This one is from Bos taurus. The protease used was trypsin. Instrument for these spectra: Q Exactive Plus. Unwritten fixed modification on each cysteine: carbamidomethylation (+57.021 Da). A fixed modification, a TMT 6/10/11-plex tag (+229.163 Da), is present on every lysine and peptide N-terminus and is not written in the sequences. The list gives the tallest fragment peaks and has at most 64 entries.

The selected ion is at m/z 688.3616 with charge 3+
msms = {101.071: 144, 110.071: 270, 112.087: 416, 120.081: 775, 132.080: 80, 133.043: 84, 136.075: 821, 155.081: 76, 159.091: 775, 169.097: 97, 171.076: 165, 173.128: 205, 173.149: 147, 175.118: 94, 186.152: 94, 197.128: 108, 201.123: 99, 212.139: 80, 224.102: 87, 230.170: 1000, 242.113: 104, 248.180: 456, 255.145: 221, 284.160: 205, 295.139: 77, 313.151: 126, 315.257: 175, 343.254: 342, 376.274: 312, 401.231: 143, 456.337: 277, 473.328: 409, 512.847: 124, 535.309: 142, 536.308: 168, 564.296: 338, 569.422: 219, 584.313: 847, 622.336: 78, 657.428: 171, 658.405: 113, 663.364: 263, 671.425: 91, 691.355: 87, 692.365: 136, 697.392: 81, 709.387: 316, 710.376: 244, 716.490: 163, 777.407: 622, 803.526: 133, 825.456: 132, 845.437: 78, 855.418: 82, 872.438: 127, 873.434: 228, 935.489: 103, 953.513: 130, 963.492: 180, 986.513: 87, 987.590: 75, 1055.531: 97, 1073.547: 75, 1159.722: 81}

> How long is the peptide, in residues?
16 residues long.

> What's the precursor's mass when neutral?
The value is 2062.063 Da, the product of (m/z − 1.00728) and 3.

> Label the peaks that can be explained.
101.071: imm(Q), 112.087: imm(R-NH3), 120.081: imm(F), 136.075: imm(Y), 159.091: imm(W), 175.118: y1, 224.102: int. PGS-H2O, 230.170: cleaved tag, 242.113: int. PGS, 255.145: y2-NH3, 313.151: int. PGSA, 401.231: b2, 564.296: b3, 584.313: y6, 663.364: b4, 697.392: y7, 777.407: b5, 825.456: y8, 935.489: a6, 953.513: y9, 963.492: b6

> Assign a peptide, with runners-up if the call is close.
GNYVNWFQQIPGSAPR
Assignment confidence: 0.99

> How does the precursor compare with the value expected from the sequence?
Taking 688.3602 as the calculated m/z, the error equals +2.0 ppm.

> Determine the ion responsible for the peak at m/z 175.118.
What appears at m/z 175.118 is y1, namely the last residue (R), charge 1+.

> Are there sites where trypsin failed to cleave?
No, none.